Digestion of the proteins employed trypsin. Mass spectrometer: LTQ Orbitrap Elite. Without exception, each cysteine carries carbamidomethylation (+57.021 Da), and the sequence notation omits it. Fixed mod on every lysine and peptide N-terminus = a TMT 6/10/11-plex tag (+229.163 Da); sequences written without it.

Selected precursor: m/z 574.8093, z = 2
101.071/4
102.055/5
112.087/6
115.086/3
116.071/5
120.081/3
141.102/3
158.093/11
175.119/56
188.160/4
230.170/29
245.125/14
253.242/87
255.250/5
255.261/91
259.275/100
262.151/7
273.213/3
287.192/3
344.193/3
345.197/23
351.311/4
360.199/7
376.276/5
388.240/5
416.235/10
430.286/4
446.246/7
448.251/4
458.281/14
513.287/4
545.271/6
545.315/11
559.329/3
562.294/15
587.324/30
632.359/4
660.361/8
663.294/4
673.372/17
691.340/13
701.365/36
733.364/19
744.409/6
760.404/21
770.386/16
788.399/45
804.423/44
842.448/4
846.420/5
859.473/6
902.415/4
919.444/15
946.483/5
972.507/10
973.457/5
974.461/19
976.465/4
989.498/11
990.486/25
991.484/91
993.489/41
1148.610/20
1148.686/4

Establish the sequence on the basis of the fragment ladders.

Precursor at m/z 574.8093 and 2+, hence neutral mass 1147.604 Da.

y series, C-terminal end first, starting from the mass of water plus a proton (19.018):
y1 175.119: +156.101 = R
y2 262.151: +87.032 = S
y4 448.251: +186.100 = maybe S + V; order not shown
y5 562.294: +114.043 = N
y6 691.340: +129.046 = E
y7 804.423: +113.083 = L/I
Taking the last y ion from MH+ leaves 344.19 = D with the terminal +229.16

b ladder as read from the N-terminus, with a proton (1.007) as the base:
b1 345.197: +344.190 = D with the terminal +229.16
b2 458.281: +113.084 = L/I
b3 587.324: +129.043 = E
b4 701.365: +114.041 = N
b5 788.399: +87.034 = S
(MH+ - H2O) less the final b ion: 342.20 = an unread stretch

From b 788.399, y 262.151 and the neutral mass: 99.07 = V

Sequence matched: DIENSVSR (theoretical mass 1147.604 Da). The ladders do not distinguish L from I.

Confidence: secure, 99%
Explained peaks: 175.12 [y1 +R], 262.15 [y2 +S], 448.25 [y4 +SV], 562.29 [y5 +N], 691.34 [y6 +E], 804.42 [y7 +I], 345.20 [b1 +D], 458.28 [b2 +I], 587.32 [b3 +E], 701.37 [b4 +N], 788.40 [b5 +S], 158.09 [y1-NH3], 245.13 [y2-NH3], 344.19 [y3-NH3], 545.27 [y5-NH3], 770.39 [b5-H2O], 430.29 [a2], 559.33 [a3], 673.37 [a4], 760.40 [a5], 1148.61 [parent], 102.06 [immonium E], 112.09 [immonium R-NH3], 230.17 [intact tag]